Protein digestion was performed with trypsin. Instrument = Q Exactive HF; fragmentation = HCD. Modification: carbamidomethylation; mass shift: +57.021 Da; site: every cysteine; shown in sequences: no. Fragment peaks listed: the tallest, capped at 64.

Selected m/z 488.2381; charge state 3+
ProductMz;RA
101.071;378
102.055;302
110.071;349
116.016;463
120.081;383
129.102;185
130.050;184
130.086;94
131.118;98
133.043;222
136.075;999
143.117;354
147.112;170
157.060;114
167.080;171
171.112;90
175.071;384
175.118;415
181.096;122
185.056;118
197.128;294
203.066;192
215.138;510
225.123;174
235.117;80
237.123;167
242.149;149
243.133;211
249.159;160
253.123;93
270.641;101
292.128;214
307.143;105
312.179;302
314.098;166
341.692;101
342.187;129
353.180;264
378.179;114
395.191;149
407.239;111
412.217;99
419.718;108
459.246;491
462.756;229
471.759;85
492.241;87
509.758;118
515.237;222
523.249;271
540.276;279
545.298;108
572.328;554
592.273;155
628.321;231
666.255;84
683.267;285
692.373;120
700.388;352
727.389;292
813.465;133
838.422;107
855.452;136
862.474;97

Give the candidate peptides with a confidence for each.
DSELYQVLHACK
Reliability: 99%

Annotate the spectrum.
[(101.071, "imm(Q)"), (102.055, "imm(E)"), (110.071, "imm(H)"), (129.102, "y(1)-18"), (130.086, "y(1)-17"), (133.043, "imm(C(cam))"), (136.075, "imm(Y)"), (147.112, "y(1)"), (175.071, "a(2)"), (185.056, "b(2)-18"), (203.066, "b(2)"), (307.143, "y(2)"), (314.098, "b(3)-18"), (378.179, "y(3)"), (419.718, "y(7)-17^2+"), (509.758, "y(8)^2+"), (515.237, "y(4)"), (628.321, "y(5)"), (727.389, "y(6)"), (838.422, "y(7)-17"), (855.452, "y(7)")]

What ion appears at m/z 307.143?
m/z: 307.143 | Ion: y(2) | Description: the last 2 residues (CK), charge 1+

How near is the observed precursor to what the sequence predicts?
That is an error of +0.2 ppm, since the calculated m/z is 488.2380.

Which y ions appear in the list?
y1, y2, y3, y4, y5, y6, y7 and y8.